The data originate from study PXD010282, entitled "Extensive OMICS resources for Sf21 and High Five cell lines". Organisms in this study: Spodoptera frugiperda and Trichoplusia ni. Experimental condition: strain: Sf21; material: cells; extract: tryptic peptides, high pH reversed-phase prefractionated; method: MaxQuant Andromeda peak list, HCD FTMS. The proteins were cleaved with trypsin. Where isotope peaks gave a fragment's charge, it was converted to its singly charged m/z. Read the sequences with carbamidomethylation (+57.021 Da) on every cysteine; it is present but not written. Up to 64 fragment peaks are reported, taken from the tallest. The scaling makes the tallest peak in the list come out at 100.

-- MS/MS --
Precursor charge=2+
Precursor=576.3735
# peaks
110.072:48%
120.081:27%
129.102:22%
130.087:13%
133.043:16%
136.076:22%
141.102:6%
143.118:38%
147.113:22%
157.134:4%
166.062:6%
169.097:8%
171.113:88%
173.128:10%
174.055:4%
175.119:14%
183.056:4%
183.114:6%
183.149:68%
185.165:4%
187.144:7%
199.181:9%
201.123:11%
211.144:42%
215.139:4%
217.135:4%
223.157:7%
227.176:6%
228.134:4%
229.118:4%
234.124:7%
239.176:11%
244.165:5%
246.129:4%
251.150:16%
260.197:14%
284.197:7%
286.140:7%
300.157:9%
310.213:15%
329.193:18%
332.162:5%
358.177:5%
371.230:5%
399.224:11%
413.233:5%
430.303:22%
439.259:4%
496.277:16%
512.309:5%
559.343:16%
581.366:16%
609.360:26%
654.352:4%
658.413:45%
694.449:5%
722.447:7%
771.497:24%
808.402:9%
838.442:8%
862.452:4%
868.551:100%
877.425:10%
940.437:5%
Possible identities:
- VALPIVEGLIK: 0.99
Formula: C55H98N12O14
Monoisotopic mass: 1150.7325 Da
Precursor mass error: -0.1 ppm
Backbone bonds with an ion: 8 of 10
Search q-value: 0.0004
Precursor neutral mass: 1150.732 Da
Peak annotations:
147.113 y1
260.197 y2
430.303 y4
559.343 y5
658.413 y6
771.497 y7
868.551 y8
171.113 b2
284.197 b3
722.447 b7
129.102 y1-H2O
130.087 y1-NH3
143.118 a2
694.449 a7
286.140 int. VEG
300.157 int. EGL
310.213 int. PIV
399.224 int. IVEG
439.259 int. PIVE
496.277 int. PIVEG
609.360 int. PIVEGL